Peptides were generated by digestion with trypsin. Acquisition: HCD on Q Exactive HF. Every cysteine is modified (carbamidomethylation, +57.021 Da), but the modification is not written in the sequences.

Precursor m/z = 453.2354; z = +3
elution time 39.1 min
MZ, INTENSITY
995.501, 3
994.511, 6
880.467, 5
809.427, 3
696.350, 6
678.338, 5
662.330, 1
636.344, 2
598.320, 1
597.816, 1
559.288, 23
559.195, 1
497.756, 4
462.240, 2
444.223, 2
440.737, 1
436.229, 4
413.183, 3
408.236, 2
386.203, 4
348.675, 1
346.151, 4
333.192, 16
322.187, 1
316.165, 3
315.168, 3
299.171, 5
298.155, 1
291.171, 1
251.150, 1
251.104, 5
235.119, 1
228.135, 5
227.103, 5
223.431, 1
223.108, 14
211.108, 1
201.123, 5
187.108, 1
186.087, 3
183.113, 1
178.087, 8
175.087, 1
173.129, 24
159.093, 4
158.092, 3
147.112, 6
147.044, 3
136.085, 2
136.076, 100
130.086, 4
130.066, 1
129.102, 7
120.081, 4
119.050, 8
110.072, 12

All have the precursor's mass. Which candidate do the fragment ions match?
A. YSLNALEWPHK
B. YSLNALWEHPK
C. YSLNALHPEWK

C.

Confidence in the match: firm
Assigned peaks: 110.072 [Imm-H], 129.102 [y1-H2O], 130.086 [y1-NH3], 136.076 [Imm-Y], 147.112 [y1], 158.092 [internal NA-CO], 159.093 [Imm-W], 173.129 [internal SL-CO], 183.113 [internal SL-H2O], 186.087 [internal NA], 201.123 [internal SL], 223.108 [a2], 227.103 [internal PE], 228.135 [internal LN], 235.119 [internal HP], 251.104 [b2], 251.150 [internal LH], 299.171 [internal LNA], 315.168 [internal SLN], 316.165 [y2-NH3], 322.187 [internal ALH], 333.192 [y2], 348.675 [y5(2+)], 386.203 [internal SLNA], 413.183 [internal PEW], 436.229 [internal NALH], 440.737 [y7(2+)], 444.223 [y3-H2O], 462.240 [y3], 497.756 [y8(2+)], 559.288 [y4], 597.816 [y10(2+)], 598.320 [y10(2+)+i], 678.338 [y5-H2O], 696.350 [y5], 809.427 [y6], 880.467 [y7], 994.511 [y8]